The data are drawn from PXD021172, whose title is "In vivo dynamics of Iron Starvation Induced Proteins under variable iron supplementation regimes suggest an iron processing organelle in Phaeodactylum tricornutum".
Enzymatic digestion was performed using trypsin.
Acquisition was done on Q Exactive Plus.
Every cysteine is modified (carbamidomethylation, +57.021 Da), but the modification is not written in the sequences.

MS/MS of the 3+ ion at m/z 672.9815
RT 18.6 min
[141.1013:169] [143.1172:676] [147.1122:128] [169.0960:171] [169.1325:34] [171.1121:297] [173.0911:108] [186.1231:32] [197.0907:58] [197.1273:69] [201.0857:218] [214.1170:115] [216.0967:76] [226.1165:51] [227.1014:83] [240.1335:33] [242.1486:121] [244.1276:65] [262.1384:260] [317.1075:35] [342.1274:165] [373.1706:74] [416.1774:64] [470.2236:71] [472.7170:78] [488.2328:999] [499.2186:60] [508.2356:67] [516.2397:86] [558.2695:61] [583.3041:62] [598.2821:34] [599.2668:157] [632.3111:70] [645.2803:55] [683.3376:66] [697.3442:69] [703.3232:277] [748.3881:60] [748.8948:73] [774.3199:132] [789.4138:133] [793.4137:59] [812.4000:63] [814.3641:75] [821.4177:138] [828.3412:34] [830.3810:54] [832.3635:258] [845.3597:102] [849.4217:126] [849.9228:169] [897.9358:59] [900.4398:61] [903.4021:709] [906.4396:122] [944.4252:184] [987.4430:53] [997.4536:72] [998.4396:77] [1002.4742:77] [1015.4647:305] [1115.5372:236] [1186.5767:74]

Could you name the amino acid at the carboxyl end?
Residue: lysine (K).

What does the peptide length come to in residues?
Length: 19 residues.

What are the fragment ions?
147.11 y1
262.14 y2
488.23 y4
703.32 y6
832.36 y7
903.40 y8
1002.47 y9
171.11 b2
242.15 b3
830.38 b8
944.43 b9
472.72 b9²⁺
1015.46 b10
508.24 b10²⁺
244.13 y2-H2O
373.17 y3-H2O
470.22 y4-H2O
598.28 y5-H2O
599.27 y5-NH3
997.45 b10-H2O
998.44 b10-NH3
143.12 a2
173.09 internal AE-CO
201.09 internal AE
216.10 internal SQ
226.12 internal QP
227.10 internal PE
317.11 internal DSN
342.13 internal PED
416.18 internal AESQ

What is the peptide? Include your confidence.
{"GIAEEKDSNAVAESQPEDK": "very strong, 99%"}

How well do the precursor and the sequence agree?
The calculated value is m/z 672.9834, and the resulting error is -2.8 ppm.